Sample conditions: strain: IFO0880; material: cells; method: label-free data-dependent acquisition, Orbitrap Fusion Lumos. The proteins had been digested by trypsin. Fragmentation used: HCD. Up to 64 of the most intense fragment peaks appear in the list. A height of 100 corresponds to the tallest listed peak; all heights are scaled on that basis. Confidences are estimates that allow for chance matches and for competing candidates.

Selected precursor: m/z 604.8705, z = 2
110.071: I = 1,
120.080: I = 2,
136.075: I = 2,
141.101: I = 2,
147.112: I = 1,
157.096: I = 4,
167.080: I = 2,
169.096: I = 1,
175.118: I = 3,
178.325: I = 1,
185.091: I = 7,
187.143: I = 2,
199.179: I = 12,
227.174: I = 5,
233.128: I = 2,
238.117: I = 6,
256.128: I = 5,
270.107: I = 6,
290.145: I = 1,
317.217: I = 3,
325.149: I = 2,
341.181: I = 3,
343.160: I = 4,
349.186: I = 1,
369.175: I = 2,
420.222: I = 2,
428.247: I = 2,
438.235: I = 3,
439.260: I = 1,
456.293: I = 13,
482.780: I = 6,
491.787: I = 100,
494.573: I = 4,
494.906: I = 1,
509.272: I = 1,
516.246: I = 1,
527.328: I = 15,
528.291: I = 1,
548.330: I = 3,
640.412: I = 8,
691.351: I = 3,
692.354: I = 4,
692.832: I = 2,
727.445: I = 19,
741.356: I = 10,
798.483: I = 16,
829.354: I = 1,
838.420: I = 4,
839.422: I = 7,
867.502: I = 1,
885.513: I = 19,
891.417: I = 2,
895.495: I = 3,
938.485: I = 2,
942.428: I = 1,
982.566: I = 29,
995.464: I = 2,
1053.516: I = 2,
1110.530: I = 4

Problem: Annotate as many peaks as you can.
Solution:
175.118  y(1)
456.293  y(4)
527.328  y(5)
640.412  y(6)
727.445  y(7)
798.483  y(8)
885.513  y(9)
982.566  y(10)
491.787  y(10) 2+
548.330  y(11) 2+
227.174  b(2)
439.260  y(4)-NH3
867.502  y(9)-H2O
482.780  y(10)-H2O 2+
199.179  a(2)
141.101  AP-CO internal
157.096  PS-CO internal
167.080  PS-H2O internal
169.096  AP internal
185.091  PS internal
238.117  PSA-H2O internal
256.128  PSA internal
343.160  PSAS internal

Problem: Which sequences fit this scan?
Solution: {"LLPSASLAPALR": 0.99}